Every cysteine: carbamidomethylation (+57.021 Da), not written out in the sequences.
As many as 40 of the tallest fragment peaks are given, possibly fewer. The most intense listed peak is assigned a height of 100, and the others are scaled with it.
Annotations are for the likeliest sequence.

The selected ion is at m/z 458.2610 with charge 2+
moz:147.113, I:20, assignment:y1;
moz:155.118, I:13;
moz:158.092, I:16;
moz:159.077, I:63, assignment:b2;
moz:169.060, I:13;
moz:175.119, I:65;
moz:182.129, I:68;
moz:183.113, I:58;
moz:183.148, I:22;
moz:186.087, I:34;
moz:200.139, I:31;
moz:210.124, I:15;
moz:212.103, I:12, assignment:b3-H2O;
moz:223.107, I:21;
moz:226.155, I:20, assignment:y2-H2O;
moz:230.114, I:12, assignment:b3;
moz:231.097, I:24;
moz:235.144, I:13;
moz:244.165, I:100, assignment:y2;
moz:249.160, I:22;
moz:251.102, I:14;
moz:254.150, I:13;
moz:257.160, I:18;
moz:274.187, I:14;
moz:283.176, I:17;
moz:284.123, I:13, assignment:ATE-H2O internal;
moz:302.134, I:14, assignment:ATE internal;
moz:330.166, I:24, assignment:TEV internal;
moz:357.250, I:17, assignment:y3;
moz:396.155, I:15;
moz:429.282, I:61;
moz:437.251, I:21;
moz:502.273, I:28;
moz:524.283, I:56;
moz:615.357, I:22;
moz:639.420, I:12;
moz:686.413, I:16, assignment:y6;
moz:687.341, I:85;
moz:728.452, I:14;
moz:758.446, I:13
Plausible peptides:
1) TGATEVLPK (confidence 99%)
Modifications: none; Calculated mass: 914.5073 Da; Precursor mass error: +0.2 ppm; Explained intensity: 28%; Cleavages seen: 5 of 8; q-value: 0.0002; Observed mass: 914.507 Da; Termini: one end was not made by the enzyme; Stretches of unproven order: T1-G2, T4-V6

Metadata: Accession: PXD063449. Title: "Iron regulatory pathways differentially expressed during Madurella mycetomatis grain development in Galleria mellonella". The sample is from Madurella mycetomatis. Proteolysis: trypsin. Recorded with HCD fragmentation (instrument: Q Exactive).